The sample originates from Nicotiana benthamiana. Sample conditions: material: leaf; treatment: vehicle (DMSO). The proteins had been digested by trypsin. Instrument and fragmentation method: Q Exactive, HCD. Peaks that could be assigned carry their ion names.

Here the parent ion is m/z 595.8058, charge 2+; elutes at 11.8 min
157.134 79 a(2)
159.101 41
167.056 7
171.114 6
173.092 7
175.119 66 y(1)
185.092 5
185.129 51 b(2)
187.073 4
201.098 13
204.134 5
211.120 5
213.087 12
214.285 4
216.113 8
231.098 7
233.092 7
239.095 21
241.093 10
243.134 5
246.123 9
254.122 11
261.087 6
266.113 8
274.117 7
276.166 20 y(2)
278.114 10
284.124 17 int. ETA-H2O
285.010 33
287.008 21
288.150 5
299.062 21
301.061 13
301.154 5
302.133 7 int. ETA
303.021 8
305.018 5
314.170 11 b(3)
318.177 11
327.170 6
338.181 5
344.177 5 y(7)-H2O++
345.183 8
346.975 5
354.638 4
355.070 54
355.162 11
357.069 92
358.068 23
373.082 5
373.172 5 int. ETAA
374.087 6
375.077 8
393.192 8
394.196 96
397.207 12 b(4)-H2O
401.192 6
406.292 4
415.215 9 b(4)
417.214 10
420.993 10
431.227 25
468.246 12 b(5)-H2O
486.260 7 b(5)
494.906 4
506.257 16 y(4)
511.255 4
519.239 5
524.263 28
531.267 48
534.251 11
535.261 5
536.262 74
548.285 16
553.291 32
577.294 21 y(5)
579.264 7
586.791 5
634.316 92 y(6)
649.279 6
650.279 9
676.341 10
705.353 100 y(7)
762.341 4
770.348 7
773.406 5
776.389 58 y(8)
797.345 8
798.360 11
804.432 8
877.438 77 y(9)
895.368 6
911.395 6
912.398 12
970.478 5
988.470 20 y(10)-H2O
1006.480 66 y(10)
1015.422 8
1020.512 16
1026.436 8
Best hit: AIETAAGATETR
Confidence: firm
Modified residues: none; Elemental formula: C48H83N15O20; Calculated mass: 1189.5939 Da; Explained intensity: 41%; Bonds covered: 9 of 11; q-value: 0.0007; Peptide ends: one end was not made by the enzyme; Order not shown by the fragments: A1-I2, T9-E10